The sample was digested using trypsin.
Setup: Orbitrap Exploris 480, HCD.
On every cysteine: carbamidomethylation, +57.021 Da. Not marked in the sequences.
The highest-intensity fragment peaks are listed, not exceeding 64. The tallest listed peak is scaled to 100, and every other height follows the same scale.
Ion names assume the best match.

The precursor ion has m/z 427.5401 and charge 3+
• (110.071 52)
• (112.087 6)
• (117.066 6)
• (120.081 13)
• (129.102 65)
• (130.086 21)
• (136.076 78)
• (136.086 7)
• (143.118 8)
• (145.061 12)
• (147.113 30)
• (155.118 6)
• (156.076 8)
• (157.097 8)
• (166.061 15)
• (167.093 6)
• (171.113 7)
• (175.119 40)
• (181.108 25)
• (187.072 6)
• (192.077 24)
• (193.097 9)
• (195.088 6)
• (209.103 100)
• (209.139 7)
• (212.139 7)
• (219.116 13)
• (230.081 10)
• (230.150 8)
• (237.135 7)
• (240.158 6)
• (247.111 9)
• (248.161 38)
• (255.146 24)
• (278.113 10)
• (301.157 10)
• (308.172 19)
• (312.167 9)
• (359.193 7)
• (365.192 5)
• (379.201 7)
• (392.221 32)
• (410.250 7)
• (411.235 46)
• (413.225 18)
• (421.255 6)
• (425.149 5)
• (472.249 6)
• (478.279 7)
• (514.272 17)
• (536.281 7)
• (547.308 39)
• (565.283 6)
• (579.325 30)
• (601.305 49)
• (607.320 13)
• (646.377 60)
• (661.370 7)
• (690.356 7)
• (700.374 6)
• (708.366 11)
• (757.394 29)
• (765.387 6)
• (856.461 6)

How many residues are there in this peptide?
The peptide is 12 residues long.

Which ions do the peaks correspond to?
136.076 (immonium Y); 110.071 (immonium H); 601.305 (y5); 175.119 (y1); 757.394 (y7); 413.225 (y3); 514.272 (y4); 301.157 (y5 2+); 278.113 (b3); 379.201 (y7 2+); 700.374 (y6); 856.461 (y8); 112.087 (immonium R-NH3); 425.149 (b4)

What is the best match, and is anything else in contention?
1. GGYM[+15.9949]VGVSTTHR (confidence 99%)

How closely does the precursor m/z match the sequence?
The m/z should be 427.5399 in theory, so the error is +0.4 ppm.